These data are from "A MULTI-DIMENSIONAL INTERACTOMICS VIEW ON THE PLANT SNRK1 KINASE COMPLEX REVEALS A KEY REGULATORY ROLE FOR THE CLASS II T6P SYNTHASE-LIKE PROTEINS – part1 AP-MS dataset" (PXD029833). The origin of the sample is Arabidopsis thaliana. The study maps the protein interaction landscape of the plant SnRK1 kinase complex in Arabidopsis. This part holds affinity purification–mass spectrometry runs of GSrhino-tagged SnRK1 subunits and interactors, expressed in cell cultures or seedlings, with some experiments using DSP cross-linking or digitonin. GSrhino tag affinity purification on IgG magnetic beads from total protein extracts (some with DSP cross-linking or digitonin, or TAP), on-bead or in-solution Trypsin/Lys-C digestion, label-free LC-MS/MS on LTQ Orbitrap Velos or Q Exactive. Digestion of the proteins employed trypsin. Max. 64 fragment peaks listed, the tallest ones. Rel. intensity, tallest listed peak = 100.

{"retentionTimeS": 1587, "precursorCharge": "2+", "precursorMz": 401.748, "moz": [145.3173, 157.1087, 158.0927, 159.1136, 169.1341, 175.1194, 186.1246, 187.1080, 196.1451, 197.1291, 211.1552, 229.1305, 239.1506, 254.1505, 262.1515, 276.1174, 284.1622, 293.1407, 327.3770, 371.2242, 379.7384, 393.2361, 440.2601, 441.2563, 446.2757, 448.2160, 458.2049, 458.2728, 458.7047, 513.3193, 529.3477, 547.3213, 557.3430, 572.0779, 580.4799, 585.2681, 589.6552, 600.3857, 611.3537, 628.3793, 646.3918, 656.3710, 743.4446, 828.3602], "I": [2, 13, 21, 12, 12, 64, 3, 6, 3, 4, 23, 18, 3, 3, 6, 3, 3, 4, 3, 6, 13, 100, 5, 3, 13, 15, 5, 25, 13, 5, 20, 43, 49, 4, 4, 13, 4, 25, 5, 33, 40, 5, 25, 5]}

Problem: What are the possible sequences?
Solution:
1. RVTTVAR (firm, 99%)

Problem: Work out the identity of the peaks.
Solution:
| m/z | ion |
|---|---|
| 157.1087 | y1-18 |
| 158.0927 | y1-17 |
| 175.1194 | y1 |
| 229.1305 | y2-17 |
| 239.1506 | b2-17 |
| 393.2361 | prec-17^2 |
| 440.2601 | b4-18 |
| 446.2757 | y4 |
| 458.2728 | b4 |
| 529.3477 | a5 |
| 547.3213 | y5 |
| 557.3430 | b5 |
| 600.3857 | a6 |
| 611.3537 | b6-17 |
| 628.3793 | b6 |
| 646.3918 | y6 |

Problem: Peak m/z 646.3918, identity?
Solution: The peak at m/z 646.3918 is the ion y6, which here means the last 6 residues (VTTVAR), charge 1+.